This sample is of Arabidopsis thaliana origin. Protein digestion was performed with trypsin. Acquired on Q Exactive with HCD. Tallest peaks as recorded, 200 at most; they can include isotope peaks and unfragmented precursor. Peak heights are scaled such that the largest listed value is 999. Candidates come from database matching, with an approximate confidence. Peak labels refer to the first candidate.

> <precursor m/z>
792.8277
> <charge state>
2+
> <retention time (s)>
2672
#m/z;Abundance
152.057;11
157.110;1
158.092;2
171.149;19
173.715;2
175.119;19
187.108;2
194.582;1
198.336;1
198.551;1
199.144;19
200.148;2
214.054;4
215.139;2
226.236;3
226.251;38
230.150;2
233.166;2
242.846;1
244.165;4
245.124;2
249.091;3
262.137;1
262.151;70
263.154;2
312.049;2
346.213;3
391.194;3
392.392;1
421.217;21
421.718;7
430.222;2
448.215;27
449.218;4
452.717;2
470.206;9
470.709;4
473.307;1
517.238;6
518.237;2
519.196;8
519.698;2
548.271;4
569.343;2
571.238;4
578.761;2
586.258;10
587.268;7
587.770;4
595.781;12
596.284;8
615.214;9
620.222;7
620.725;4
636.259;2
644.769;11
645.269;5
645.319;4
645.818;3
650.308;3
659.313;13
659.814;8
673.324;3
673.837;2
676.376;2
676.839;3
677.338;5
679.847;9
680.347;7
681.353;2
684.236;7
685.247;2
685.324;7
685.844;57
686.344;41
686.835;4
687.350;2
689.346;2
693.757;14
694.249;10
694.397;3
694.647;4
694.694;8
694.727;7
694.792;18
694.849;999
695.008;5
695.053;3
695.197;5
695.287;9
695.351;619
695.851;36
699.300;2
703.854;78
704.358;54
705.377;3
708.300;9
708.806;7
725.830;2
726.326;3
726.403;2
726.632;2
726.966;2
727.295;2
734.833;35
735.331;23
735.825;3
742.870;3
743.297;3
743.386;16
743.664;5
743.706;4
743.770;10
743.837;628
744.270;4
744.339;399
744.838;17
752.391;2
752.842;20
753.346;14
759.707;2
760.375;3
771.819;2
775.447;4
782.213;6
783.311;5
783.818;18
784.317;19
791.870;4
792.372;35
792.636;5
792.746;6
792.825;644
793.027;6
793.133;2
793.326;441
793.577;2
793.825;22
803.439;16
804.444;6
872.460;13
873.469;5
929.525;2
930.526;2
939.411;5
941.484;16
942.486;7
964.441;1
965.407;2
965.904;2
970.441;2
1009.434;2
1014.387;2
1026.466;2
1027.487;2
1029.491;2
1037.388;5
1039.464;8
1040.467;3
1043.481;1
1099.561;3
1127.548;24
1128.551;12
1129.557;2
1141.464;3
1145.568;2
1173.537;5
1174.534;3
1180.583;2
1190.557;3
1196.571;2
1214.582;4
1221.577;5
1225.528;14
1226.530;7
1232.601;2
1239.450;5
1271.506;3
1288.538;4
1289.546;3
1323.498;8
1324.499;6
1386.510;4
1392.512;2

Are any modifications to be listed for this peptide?
Yes: phosphorylation on S8 and phosphorylation on S9.

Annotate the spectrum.
y1 +R	175.119
y2 +S	262.151
y3 +E	391.194
y4 +G	448.215
y5 +S[+79.9663]	615.214
y6 +S[+79.9663]	782.213
y8 +RV	1037.388
y8^2	519.196
y10 +SD	1239.450
y10^2	620.222
y11 +F	1386.510
y11^2	693.757
y12^2 +V	743.297
b2 +VV	199.144
b3 +F	346.213
b5 +SD	548.271
b7 +RV	803.439
b8 +S[+79.9663]	970.441
b11 +S[+79.9663]GE	1323.498
y1-H2O	157.110
y1-NH3	158.092
y2-NH3	245.124
y5-H3PO4	517.238
y6-H3PO4	684.236
y8-H3PO4	939.411
y8-H3PO4^2	470.206
y10-H3PO4	1141.464
y10-H3PO4^2	571.238
y11-H3PO4	1288.538
y11-H3PO4^2	644.769
b8-H3PO4	872.460
b9-H3PO4	1039.464
b11-H3PO4	1225.528
b12-H2O	1392.512
a2	171.149
a7	775.447
prec-H3PO4^2	743.837
prec-H2O^2	783.818
prec^2	792.825
b2+i	200.148
y2+i	263.154
y4+i	449.218
y8-H3PO4^2+i	470.709
y5-H3PO4+i	518.237
y8^2+i	519.698
y10^2+i	620.725
y11-H3PO4^2+i	645.269
prec-H3PO4^2+i	744.339
prec-H3PO4^2+2i	744.838
prec-H2O^2+i	784.317
prec^2+i	793.326
prec^2+2i	793.825
b7+i	804.444
b8-H3PO4+i	873.469
b9-H3PO4+i	1040.467
b11-H3PO4+i	1226.530
y11-H3PO4+i	1289.546
b11+i	1324.499

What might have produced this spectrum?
{"VVFSDRVS[+79.9663]S[+79.9663]GESR": "90%", "VVFS[+79.9663]DRVSS[+79.9663]GESR": "10%"}
These differ only in where the modification sits.